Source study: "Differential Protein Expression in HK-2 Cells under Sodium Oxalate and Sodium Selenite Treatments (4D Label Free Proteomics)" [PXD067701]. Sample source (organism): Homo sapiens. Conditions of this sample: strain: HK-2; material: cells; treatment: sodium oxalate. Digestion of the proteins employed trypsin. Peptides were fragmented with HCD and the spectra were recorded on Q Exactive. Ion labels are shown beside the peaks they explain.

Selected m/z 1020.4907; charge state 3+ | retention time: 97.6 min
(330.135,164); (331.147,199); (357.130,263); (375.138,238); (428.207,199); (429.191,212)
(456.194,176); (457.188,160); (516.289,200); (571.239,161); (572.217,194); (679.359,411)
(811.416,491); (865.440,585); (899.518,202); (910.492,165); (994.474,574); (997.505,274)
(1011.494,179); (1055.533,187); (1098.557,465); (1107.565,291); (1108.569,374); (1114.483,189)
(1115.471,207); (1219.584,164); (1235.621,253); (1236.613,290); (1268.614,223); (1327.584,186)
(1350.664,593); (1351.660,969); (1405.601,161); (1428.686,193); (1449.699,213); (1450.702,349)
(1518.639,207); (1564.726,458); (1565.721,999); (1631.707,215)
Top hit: none found